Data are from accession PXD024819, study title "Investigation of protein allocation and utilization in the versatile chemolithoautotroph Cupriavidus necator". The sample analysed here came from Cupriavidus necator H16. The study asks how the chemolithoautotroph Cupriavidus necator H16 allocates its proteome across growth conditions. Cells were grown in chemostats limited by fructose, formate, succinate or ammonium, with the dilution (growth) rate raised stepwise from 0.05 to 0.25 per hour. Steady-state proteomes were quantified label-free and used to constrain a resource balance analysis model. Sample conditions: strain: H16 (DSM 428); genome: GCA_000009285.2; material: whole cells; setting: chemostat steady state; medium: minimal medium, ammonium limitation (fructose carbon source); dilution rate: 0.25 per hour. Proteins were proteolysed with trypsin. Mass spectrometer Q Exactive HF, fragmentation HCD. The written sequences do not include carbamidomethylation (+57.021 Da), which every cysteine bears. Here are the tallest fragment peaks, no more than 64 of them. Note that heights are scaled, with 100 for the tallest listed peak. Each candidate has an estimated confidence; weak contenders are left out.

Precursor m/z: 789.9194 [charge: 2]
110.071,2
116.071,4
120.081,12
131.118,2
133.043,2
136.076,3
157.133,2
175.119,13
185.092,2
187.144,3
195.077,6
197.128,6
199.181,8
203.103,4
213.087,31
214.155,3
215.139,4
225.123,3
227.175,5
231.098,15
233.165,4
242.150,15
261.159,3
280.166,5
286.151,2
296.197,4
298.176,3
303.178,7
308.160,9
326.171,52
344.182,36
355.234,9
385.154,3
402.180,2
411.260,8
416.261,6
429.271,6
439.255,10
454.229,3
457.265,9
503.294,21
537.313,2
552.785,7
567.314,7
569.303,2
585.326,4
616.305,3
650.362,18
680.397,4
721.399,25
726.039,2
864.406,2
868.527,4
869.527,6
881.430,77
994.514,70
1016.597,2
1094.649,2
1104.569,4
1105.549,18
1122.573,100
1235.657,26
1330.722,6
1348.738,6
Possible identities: {"ETLIQLCAFSLQR": "99%"}
Matched intensity: 88%
Bond coverage: 11 of 12
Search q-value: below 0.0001
What each peak is: y1 175.119; y2 303.178; y3 416.261; y4 503.294; y5 650.362; y6 721.399; y7 881.430; y8 994.514; y9 1122.573; y10 1235.657; y11 1348.738; b2 231.098; b3 344.182; b4 457.265; b5 585.326; y2-NH3 286.151; y7-NH3 864.406; y9-H2O 1104.569; y9-NH3 1105.549; y9-H2O++ 552.785; y11-H2O 1330.722; b2-H2O 213.087; b3-H2O 326.171; b4-H2O 439.255; b5-H2O 567.314; b6-H2O 680.397; a2 203.103; a4 429.271; int(TL-CO) 187.144; int(TL-H2O) 197.128; int(LI-CO) 199.181; int(IQ-CO) 214.155; int(TL) 215.139; int(LI) 227.175; int(IQ) 242.150; int(LIQ) 355.234; int(QLC) 402.180; imm(F) 120.081; imm(C(cam)) 133.043